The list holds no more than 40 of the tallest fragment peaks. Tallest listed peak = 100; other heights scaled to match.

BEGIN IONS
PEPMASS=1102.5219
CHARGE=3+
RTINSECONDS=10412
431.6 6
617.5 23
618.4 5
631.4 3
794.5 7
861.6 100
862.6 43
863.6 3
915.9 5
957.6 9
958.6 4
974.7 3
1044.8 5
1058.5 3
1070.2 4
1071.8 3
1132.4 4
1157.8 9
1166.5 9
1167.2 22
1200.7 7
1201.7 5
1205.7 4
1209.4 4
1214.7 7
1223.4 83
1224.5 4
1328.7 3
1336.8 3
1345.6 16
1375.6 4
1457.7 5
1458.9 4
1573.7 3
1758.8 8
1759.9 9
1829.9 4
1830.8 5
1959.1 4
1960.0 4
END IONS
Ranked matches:
1) (tmt)-QVSSYYGGEQEDWAEEDEIPFPGSK(tmt) (0.99)
Elemental formula: C142[13C]8H215N31[15N]2O51; Share of listed intensity explained: 78%; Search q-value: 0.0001; Protein: Folliculin-interacting protein 1 (FNIP1, Q8TF40); Protein positions: 958-982
Annotation:
431.6 y(6) 2+
617.5 y(4)
618.4 y(4) M+1
631.4 b(4)
794.5 b(5)
861.6 y(6)
862.6 y(6) M+1
957.6 b(6)
958.6 b(6) M+1
974.7 y(7)
1071.8 b(8)
1157.8 b(18)-H2O 2+
1166.5 b(18) 2+ or y(19)-H2O 2+
1223.4 b(19) 2+
1328.7 b(10)
1345.6 b(21) 2+
1457.7 b(11)
1758.8 b(13)
1759.9 b(13) M+1
1829.9 b(14)
1959.1 b(15)

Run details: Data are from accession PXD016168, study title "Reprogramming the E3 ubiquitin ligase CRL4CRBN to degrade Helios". The material is from Homo sapiens. Experimental condition: run type: fraction series; strain: Jurkat; material: cells; health: T-cell acute lymphoblastic leukemia cell line; time: 4 hours; tmt channels: vehicle (DMSO) x3, ALV1 1 µM, ALV2 1 µM; fraction: 12. The protease used was trypsin. Spectra from Orbitrap Fusion Lumos, fragmentation method CID. Fragment tolerance: 0.5 m/z.